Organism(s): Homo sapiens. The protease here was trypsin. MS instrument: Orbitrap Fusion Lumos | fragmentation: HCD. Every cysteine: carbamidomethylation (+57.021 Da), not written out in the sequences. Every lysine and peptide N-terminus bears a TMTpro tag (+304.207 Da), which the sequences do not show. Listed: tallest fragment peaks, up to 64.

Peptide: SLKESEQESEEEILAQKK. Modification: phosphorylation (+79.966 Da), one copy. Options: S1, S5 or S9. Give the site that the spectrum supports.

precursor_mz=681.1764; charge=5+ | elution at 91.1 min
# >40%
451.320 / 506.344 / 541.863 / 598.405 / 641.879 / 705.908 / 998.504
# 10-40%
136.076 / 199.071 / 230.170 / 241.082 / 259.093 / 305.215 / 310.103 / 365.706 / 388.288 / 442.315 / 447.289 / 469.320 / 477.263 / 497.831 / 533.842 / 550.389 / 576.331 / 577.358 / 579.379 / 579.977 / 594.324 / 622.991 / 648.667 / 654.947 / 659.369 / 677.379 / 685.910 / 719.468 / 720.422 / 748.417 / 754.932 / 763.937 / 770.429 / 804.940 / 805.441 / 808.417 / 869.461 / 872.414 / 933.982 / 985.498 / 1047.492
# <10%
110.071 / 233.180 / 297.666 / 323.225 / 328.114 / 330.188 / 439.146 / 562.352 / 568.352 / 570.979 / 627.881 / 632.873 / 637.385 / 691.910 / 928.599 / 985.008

There is a fit between b5(2+) at 577.358, b6(2+) at 641.879 and b7(2+) at 705.908 and S9, and none between b5(2+) at 577.358, b6(2+) at 641.879 and b7(2+) at 705.908 and S5. Looking at b4(2+) at 533.842, b6(2+) at 641.879 and b7(2+) at 705.908, the match is with S9, not with S1. The modification sits at S9, so the peptide is SLKESEQES(ph)EEEILAQKK.

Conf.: 98%
Peak annotations:
y1 451.320
y2(2+) 442.315
y3(2+) 506.344
y4(2+) 541.863
y5(2+) 598.405
y6(2+) 654.947
y7(2+) 719.468
b3(2+) 469.320
b4(2+) 533.842
b5(2+) 577.358
b6(2+) 641.879
b7(2+) 705.908
b8(2+) 770.429
b12(2+) 1047.492
y3-NH3(2+) 497.831
b5-H2O(2+) 568.352
b6-H2O(2+) 632.873
b9-H3PO4(2+) 804.940
b10-H3PO4(2+) 869.461
b11-H3PO4(2+) 933.982
b12-H3PO4(2+) 998.504
internal EE-H2O 241.082
internal EE 259.093
internal KE 562.352
cleaved tag 305.215
b9-H3PO4(2+)+i 805.441